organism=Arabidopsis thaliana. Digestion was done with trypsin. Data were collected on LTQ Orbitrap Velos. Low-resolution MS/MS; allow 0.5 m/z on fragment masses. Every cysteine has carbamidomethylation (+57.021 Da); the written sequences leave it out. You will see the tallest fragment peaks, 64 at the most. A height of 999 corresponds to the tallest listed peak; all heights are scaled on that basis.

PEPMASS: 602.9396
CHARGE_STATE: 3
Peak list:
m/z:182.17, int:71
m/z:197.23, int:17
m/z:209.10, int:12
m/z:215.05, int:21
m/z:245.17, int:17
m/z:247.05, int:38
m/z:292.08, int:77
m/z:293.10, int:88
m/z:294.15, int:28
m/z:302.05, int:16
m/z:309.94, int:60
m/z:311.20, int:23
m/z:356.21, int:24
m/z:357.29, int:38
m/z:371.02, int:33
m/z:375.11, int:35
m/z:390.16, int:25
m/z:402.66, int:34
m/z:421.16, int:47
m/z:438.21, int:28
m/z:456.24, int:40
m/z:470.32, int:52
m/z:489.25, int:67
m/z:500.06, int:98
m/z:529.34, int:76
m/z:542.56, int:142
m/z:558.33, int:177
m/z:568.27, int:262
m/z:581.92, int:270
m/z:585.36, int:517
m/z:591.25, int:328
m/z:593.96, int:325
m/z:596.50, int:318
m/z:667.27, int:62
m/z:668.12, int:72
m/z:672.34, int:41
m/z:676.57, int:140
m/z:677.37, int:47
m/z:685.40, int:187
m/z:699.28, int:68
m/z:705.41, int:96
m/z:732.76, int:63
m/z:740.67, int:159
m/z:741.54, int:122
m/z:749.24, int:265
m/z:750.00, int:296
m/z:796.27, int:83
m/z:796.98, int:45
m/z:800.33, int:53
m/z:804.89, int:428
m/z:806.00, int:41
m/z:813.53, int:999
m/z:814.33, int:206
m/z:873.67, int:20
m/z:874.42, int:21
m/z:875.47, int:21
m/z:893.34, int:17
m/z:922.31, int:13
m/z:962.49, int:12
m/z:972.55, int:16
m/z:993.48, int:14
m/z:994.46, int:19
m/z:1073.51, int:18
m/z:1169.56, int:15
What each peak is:
ion	m/z
y1	182.17
y2-H2O	292.08
y2-NH3	293.10
a4	356.21
y3-NH3	421.16
y3	438.21
b11^2 or y4-NH3	568.27
y4	585.36
y5	672.34
b13-H2O^2	676.57
b13^2	685.40
b14^2	749.24
y6	800.33
b15^2	813.53
b9	893.34
Proposed peptide: GPQTVHDASNQSFQQY (prob. 99%)
PTMs: none; Calculated mass: 1805.7969 Da; Error: +0.0 ppm; Bond coverage: 7 of 15; Termini: one end was not made by the enzyme